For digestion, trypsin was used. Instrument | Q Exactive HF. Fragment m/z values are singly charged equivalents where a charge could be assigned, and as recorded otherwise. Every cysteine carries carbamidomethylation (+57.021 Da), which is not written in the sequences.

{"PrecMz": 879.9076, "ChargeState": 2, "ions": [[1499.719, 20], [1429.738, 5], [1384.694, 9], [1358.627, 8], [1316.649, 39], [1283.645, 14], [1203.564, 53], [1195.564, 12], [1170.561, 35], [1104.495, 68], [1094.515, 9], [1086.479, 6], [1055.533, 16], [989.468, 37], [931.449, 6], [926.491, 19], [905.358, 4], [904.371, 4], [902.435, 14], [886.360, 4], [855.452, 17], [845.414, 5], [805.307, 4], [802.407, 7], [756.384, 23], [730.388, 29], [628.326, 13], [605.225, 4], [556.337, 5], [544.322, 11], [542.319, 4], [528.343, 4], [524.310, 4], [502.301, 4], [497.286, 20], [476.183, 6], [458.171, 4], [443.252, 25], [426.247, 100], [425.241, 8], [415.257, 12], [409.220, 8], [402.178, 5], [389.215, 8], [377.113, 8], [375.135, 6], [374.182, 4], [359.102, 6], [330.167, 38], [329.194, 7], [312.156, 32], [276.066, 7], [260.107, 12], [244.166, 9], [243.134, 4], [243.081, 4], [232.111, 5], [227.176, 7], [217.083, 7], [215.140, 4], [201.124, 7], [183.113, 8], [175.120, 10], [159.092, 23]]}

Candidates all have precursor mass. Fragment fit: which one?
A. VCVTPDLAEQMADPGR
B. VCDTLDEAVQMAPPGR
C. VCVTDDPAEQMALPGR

Final answer: B, VCDTLDEAVQMAPPGR. Compare the matched b and y ions: 4 for A, 17 for B and 4 for C.

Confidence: firm, 99%
Ions assigned: 175.120 [y1] | 232.111 [a2] | 260.107 [b2] | 312.156 [DTL-H2O internal] | 329.194 [y3] | 330.167 [DTL internal] | 359.102 [CDT-H2O internal] | 375.135 [b3] | 377.113 [CDT internal] | 409.220 [y4-NH3] | 426.247 [y4] | 458.171 [b4-H2O] | 476.183 [b4] | 497.286 [y5] | 628.326 [y6] | 756.384 [y7] | 855.452 [y8] | 886.360 [b8-H2O] | 904.371 [b8] | 926.491 [y9] | 1055.533 [y10] | 1170.561 [y11] | 1283.645 [y12] | 1384.694 [y13] | 1499.719 [y14]